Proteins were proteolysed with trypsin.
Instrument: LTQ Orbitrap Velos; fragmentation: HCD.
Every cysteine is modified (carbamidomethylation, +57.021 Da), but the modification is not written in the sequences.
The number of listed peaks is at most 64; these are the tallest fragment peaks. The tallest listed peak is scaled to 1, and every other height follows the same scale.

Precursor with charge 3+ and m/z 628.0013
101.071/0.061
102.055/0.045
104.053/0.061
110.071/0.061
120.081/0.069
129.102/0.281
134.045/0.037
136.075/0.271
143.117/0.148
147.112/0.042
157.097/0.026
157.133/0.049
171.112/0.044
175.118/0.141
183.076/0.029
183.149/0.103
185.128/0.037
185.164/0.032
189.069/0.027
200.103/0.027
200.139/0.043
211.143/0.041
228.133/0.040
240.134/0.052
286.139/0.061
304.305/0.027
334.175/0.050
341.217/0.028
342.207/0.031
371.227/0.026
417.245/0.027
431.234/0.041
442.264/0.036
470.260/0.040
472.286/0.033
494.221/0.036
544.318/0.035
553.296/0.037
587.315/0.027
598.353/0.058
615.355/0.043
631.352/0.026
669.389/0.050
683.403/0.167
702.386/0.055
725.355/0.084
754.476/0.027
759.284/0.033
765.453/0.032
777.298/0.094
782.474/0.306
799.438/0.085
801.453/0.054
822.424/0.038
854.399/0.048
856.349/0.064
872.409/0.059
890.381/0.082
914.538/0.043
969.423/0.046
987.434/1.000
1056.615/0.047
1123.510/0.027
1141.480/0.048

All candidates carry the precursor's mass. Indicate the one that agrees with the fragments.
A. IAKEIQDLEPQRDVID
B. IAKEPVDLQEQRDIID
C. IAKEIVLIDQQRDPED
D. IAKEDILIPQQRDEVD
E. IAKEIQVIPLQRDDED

E, that is, IAKEIQVIPLQRDDED. Series b and y, matched ions: 5 for A, 4 for B, 3 for C, 3 for D and 10 for E.

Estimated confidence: confident, 99%
What each peak is: y1 (134.045), y6 (777.298), y7 (890.381), y8 (987.434), y8++ (494.221), b2 (185.128), b4 (442.264), b6 (683.403), b6++ (342.207), b7 (782.474), y6-H2O (759.284), y8-H2O (969.423), b7-NH3 (765.453), b14-H2O++ (801.453), a2 (157.133), a7 (754.476), internal IP-CO (183.149), internal AK (200.139), internal IP (211.143), internal QV (228.133), internal IQV (341.217), internal KEI (371.227), internal EIQV (470.260), internal PLQRDD (725.355), imm(Q) (101.071), imm(E) (102.055)